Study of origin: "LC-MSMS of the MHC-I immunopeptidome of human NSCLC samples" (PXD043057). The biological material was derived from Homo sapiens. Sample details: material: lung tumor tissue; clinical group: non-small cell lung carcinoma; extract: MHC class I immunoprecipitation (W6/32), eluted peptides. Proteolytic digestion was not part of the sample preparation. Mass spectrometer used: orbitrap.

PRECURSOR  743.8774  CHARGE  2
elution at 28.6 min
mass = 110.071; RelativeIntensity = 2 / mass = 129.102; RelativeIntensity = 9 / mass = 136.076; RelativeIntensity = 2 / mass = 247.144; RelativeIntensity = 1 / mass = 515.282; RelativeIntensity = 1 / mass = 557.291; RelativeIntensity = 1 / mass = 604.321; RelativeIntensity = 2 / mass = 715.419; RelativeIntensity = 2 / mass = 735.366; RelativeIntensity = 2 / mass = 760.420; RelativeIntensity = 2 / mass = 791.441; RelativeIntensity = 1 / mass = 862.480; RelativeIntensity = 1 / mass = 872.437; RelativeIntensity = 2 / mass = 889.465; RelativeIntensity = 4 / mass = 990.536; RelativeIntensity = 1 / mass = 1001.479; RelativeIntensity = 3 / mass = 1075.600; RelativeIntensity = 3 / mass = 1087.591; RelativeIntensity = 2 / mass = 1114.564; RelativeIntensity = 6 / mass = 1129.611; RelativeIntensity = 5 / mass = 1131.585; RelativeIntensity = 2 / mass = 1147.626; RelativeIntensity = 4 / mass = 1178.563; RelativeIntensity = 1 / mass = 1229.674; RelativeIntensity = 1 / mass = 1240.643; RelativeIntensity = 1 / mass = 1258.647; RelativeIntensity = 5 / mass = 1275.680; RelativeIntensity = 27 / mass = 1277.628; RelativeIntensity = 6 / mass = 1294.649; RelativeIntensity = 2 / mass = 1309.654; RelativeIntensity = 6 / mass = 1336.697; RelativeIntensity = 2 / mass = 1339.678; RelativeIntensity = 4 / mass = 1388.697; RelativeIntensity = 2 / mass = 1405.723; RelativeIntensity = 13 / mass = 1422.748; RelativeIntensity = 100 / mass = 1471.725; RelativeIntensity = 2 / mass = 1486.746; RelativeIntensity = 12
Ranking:
1) KYLEERAM[Oxidation]RQF (prob. 0.60)
Precursor neutral mass: 1485.740 Da
Peak annotations:
1486.75 precursor
1129.61 b9-CH4SO
889.47 y7-CH4SO
1131.59 y9-CH4SO
760.42 y6-CH4SO
1294.65 y10-CH4SO
735.37 precursor-NH3^2
604.32 y5-CH4SO
136.08 imm. Y
1178.56 y9-NH3